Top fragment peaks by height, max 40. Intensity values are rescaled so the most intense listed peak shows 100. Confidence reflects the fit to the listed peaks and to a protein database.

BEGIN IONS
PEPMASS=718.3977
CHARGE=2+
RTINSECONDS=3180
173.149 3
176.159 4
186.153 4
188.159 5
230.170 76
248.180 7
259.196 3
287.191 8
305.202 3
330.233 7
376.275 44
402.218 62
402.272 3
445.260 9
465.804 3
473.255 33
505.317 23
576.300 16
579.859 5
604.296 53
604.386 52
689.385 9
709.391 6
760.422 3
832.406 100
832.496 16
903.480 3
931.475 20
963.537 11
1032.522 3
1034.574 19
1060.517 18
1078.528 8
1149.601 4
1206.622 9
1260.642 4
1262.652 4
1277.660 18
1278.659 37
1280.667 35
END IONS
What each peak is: y1 +K(tmt) (376.28); y2 +E (505.32); y3 +V (604.39); y5 +ID (832.50); y6 +M (963.54); y7 +A (1034.57); y8 +D (1149.60); b1 +(tmt)-G (287.19); b2 +D (402.22); b3 +A (473.26); b4 +M (604.30); b6 +ID (832.41); b7 +V (931.48); b8 +E (1060.52); a1 (259.20); a3 (445.26); a4 (576.30); a7 (903.48); a8 (1032.52); p-H2O++ (709.39); tag ion (230.17)
Proposed sequence: (tmt)-GDAMIDVEK(tmt) [high]
Elemental formula: C56[13C]8H108N12[15N]2O20S
Calculated mass: 1434.7794 Da
Matched intensity: 77%
Bond coverage: 7 of 8
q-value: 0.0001

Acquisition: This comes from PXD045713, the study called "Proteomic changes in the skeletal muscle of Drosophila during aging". Sample: Drosophila melanogaster. Sample details: run type: fraction series; strain: w1118; material: thorax (skeletal muscle), male; mixed conditions: age 1 week and 8 weeks; fraction: 6. Digestion was done with trypsin. Fragmentation was carried out by HCD, with Orbitrap Fusion as the instrument.